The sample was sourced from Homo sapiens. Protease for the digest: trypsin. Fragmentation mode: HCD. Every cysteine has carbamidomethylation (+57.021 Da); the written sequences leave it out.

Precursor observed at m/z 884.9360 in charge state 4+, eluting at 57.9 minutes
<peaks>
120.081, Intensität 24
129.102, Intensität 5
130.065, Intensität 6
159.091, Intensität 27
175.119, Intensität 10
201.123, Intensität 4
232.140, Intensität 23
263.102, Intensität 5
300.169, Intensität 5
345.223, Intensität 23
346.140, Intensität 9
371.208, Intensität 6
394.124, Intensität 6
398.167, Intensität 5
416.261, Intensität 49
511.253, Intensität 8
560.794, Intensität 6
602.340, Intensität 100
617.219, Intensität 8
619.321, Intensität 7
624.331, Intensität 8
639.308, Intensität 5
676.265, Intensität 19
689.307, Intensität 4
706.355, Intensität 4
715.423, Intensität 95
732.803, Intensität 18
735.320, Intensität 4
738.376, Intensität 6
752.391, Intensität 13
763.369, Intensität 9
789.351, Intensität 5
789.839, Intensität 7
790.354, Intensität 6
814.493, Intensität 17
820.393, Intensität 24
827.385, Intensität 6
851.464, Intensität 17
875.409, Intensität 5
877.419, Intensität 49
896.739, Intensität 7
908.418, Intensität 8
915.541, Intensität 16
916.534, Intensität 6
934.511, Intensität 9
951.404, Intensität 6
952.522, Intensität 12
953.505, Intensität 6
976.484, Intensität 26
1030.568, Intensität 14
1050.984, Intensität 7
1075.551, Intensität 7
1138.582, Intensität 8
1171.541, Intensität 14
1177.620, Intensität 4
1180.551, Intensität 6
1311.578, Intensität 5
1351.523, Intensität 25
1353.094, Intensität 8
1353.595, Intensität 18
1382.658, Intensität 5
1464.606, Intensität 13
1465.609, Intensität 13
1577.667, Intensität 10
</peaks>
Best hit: LPDGQLQVTWEDSTTGKEDTGTFDTVLWAIGR 99%
Modifications: none
Chemical formula: C156H238N40O54
Precursor error: +1.2 ppm
Share of listed intensity explained: 63%
Source protein: Thioredoxin reductase 2, mitochondrial (TXNRD2, Q9NNW7)
Position in protein: 287-318
Protein's organism: Homo sapiens
Neutral mass: 3535.715 Da
Fragment annotation:
602.340	y5
715.423	y6
416.261	y4
159.091	imm. W
120.081	imm. F
232.140	y2
345.223	y3
1353.595	b25-NH3 2+
814.493	y7
851.464	b8
915.541	y8
1030.568	y9
1171.541	b22-H2O 2+
752.391	b7
952.522	b9
175.119	y1
934.511	b9-H2O
1353.094	b25-H2O 2+
511.253	b5
624.331	b6
1138.582	b10
1050.984	b19 2+
1180.551	b22 2+
371.208	int LWA
398.167	int PDGQ
300.169	int LW
1382.658	b12
639.308	int PDGQLQ
1311.578	b24 2+
263.102	int FD
1177.620	y10
201.123	int VT